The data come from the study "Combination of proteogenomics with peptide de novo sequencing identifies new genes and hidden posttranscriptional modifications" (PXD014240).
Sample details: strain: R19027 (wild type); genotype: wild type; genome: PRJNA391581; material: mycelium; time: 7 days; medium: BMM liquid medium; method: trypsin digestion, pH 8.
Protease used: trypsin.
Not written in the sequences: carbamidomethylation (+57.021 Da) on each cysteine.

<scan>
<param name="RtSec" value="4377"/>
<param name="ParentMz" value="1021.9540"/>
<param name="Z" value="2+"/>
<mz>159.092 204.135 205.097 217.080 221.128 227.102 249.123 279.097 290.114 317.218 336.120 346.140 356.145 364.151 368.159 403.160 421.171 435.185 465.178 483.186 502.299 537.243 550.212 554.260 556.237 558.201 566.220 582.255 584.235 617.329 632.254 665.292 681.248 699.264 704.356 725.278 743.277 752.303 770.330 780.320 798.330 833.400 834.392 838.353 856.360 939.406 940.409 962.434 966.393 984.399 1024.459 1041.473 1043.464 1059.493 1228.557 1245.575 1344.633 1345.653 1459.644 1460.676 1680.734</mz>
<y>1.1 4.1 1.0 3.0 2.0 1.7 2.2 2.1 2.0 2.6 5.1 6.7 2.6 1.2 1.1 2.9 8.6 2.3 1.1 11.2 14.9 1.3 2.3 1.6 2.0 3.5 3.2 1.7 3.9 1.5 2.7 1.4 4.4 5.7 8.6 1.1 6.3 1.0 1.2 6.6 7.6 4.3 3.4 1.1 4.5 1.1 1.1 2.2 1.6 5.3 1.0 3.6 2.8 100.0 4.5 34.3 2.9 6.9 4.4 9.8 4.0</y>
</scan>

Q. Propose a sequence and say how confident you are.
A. DTFGYDVWPEESDGQLGK
Estimated probability: 0.99
Not ruled out: nothing close

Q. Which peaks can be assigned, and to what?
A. 159.092 imm W; 204.135 y2; 205.097 int(FG); 217.080 b2; 221.128 int(TF-CO); 227.102 int(PE); 249.123 int(TF); 279.097 int(YD); 317.218 y3; 336.120 int(GYD); 346.140 b3-H2O; 356.145 int(PEE); 364.151 b3; 368.159 int(FGY); 403.160 b4-H2O; 421.171 b4; 435.185 int(GYDV); 483.186 int(FGYD); 502.299 y5; 556.237 a5; 558.201 int(PEESD); 566.220 b5-H2O; 584.235 b5; 617.329 y6; 681.248 b6-H2O; 699.264 b6; 704.356 y7; 770.330 a7; 780.320 b7-H2O; 798.330 b7; 833.400 y8; 962.434 y9; 966.393 b8-H2O; 984.399 b8; 1041.473 y10-H2O; 1059.493 y10; 1228.557 y11-NH3; 1245.575 y11; 1344.633 y12

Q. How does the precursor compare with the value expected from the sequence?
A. By calculation the m/z is 1021.9525, which means an error of +1.4 ppm.

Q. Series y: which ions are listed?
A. y2, y3, y5, y6, y7, y8, y9, y10, y11 and y12.